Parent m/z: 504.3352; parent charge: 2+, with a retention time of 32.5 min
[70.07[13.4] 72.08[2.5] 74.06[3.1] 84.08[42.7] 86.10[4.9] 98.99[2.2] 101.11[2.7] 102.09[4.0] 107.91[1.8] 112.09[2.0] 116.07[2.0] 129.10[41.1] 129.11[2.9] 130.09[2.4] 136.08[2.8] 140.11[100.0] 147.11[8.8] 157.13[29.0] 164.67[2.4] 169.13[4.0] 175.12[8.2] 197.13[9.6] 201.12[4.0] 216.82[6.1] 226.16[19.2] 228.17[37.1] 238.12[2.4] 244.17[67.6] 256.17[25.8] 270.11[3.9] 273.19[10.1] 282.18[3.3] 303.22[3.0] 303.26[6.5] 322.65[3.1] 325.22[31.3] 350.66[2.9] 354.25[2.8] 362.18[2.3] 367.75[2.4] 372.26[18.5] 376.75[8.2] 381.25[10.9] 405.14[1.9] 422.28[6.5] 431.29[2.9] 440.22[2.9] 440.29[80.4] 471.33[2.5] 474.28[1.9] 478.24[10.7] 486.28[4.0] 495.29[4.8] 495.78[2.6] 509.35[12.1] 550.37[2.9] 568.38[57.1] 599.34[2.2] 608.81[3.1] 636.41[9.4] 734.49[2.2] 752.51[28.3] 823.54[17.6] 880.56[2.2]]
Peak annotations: 440.29 b3 | 244.17 y2 | 568.38 y5 | 84.08 K-NH3 immonium | 129.10 y1-H2O | 228.17 a2 | 325.22 int. PVK | 157.13 a1 | 752.51 y6 | 256.17 b2 | 226.16 y2-H2O | 372.26 y3 | 823.54 y7 | 70.07 P immonium | 509.35 int. K[Propionyl]PVK | 381.25 int. K[Propionyl]PV | 197.13 int. PV | 636.41 b5 | 147.11 y1 | 376.75 y6(2+) | 422.28 b3-H2O | 169.13 int. PV-CO | 282.18 int. K[Propionyl]P | 431.29 b7(2+) | 354.25 y3-H2O | 101.11 K immonium | 72.08 V immonium | 471.33 y4 | 130.09 y1-NH3
Proposed peptide: K[Propionyl]AK[Propionyl]PVKPK
ID confidence: high, 90%
PTMs: propionylation on K1 and propionylation on K3; Elemental formula: C48H86N12O11; Monoisotopic mass: 1006.6539 Da; Precursor mass error: +1.9 ppm; Explained intensity: 73%; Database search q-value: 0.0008; Species: Homo sapiens; Observed mass: 1006.656 Da

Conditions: organism=Homo sapiens. Total extracts run on SDS-PAGE; histone and SNAP-H3.3 bands excised, propionylated, trypsin digested, C8 StageTip cleaned; C18 nanoLC 50-min gradient, Q Exactive HF DDA top10. Sample conditions: strain: U2OS; material: cells (histone gel bands from total extract). Protease used: trypsin. The fragmentation method was HCD, and the measurements were made on Q Exactive HF.